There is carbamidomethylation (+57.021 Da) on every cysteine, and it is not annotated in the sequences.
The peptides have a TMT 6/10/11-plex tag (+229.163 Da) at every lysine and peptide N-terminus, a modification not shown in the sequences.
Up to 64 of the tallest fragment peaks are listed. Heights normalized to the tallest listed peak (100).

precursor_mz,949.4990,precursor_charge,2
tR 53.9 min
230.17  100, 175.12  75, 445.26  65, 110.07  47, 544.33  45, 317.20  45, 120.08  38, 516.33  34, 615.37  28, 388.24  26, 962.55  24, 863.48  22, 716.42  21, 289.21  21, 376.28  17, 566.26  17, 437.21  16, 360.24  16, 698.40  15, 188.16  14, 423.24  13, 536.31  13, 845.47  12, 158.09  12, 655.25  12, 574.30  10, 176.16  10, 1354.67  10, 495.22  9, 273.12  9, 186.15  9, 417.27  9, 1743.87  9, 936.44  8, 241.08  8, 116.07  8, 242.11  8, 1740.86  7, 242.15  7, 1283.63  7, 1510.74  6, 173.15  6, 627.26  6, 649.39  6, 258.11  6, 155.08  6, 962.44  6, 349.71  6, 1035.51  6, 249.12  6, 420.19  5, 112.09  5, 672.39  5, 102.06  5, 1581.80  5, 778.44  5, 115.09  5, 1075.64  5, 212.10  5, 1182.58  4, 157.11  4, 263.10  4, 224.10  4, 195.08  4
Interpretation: SAGVATFVLQEEFDR
How sure: tentative
Other possibilities: SAGVATFVIQEEFDR (tentative)
Measured neutral mass: 1896.983 Da
Annotated peaks for the first candidate:
m/z 102.06: imm E
m/z 112.09: imm R-NH3
m/z 120.08: imm F
m/z 157.11: y1-H2O+
m/z 158.09: y1-NH3+
m/z 175.12: y1+
m/z 230.17: tag ion
m/z 242.15: int. LQ
m/z 249.12: int. TF
m/z 258.11: int. QE
m/z 263.10: int. FD
m/z 273.12: y2-NH3+
m/z 289.21: a1+
m/z 317.20: b1+
m/z 360.24: a2+
m/z 388.24: b2+
m/z 417.27: a3+
m/z 420.19: y3-NH3+
m/z 437.21: y3+
m/z 445.26: b3+
m/z 516.33: a4+
m/z 544.33: b4+
m/z 566.26: y4+
m/z 615.37: b5+
m/z 698.40: b6-H2O+
m/z 716.42: b6+
m/z 845.47: b7-H2O+
m/z 863.48: b7+
m/z 936.44: y7+
m/z 962.55: b8+
m/z 1035.51: y8+
m/z 1075.64: b9+
m/z 1182.58: y9+
m/z 1283.63: y10+
m/z 1354.67: y11+
m/z 1581.80: y14+

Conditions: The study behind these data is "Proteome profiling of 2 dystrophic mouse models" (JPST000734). Taxonomy: Mus musculus. Conditions of this sample: strain: C57BL/6 background; material: tibialis anterior muscle; health: mixed: healthy and Duchenne muscular dystrophy models; time: 80 weeks of age; multiplexed genotypes: wild type, mdx, mdx52 (3 mice each); fraction: IEF fraction 32. The peptides come from proteins digested with trypsin. Acquisition: HCD on Q Exactive.